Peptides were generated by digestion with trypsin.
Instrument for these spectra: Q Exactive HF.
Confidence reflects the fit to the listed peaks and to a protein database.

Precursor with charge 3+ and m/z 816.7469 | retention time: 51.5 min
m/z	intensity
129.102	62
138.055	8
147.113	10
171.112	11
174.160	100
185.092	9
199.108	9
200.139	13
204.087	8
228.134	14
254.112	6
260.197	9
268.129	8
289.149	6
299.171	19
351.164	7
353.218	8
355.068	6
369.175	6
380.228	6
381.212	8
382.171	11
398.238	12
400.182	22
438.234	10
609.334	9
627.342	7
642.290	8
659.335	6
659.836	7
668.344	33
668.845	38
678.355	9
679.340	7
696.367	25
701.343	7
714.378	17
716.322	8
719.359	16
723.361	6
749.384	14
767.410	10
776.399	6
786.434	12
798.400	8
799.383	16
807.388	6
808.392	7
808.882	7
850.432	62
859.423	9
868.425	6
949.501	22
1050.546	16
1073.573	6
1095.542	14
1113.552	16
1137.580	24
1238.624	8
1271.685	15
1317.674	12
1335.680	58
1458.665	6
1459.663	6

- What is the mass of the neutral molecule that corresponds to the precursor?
  2447.219 Da, which is the difference m/z − 1.00728 multiplied by 3.

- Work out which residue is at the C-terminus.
  K (lysine).

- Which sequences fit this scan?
  QVAVGATSPSSQPTSTVTNM[Oxidation]DILK (prob. 0.99)

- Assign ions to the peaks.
  129.102 = y1-18, 850.432 = y7, 1335.680 = y12, 668.845 = y12^2+i, 668.344 = y12^2, 696.367 = b8-18, 1137.580 = y10, 400.182 = int(PSSQ), 949.501 = y8, 299.171 = b3, 714.378 = b8, 1113.552 = b12, 1050.546 = y9, 1271.685 = y12-64, 228.134 = b2, 1095.542 = b12-18, 749.384 = y6, 200.139 = a2, 1317.674 = y12-18, 398.238 = b4, 786.434 = y7-64, 171.112 = int(VA), 438.234 = b5-17, 147.113 = y1, 260.197 = y2, 859.423 = y16-17^2, 199.108 = int(PT), 609.334 = b7-18, 185.092 = int(SP), 1238.624 = y11, 381.212 = b4-17, 627.342 = b7, 659.836 = y12-17^2, 723.361 = y13-18^2, 659.335 = y12-18^2, 380.228 = b4-18